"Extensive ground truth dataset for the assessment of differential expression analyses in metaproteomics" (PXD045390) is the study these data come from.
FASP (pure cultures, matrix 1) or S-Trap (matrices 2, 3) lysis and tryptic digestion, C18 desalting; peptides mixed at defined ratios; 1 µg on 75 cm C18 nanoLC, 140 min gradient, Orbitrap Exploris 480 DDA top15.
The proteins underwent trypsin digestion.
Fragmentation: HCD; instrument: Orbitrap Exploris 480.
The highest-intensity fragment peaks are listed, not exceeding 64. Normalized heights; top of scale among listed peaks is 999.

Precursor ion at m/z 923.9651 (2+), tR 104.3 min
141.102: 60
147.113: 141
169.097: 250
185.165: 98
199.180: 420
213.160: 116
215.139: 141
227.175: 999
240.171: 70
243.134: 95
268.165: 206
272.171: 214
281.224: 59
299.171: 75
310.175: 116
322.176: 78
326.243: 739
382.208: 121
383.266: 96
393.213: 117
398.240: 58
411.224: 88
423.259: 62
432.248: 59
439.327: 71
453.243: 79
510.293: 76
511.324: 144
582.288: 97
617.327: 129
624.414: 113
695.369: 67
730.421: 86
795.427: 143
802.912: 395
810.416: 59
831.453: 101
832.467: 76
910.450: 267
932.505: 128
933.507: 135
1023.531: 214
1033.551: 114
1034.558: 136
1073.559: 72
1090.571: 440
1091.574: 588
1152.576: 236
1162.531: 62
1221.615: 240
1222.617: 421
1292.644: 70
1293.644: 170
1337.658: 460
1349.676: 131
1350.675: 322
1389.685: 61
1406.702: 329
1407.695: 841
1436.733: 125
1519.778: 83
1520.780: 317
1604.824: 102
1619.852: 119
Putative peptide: ELPAVNAEIDGTDVIYK (0.90)
PTMs: none
Molecular formula: C82H131N19O29
Monoisotopic mass: 1845.9360 Da
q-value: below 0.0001
Precursor neutral mass: 1845.916 Da
Order not shown by the fragments: E1-L2, P3-A4, N6-A7, G11-V14
Assignments:
147.113	y1
215.139	a2
243.134	b2
268.165	internal PAV
310.175	y2
322.176	b3-H2O
382.208	internal PAVN
393.213	b4-H2O
411.224	b4
423.259	y3
453.243	internal PAVNA
510.293	b5
582.288	internal PAVNAE
695.369	b7
795.427	y7
802.912	y15 2+
910.450	y8
1023.531	y9
1152.576	y10
1337.658	y12
1436.733	y13
1519.778	b15-H2O
1604.824	y15
Probably co-isolated: IIVLGGAMGTTTLNADAVK [z=2] - b2 227.175, b3 326.243, y4 432.248, b4 439.327, y6 617.327, y8 831.453, y9 932.505, y10 1033.551, y11 1090.571, y12 1221.615, y13 1292.644, y14 1349.676, y15 1406.702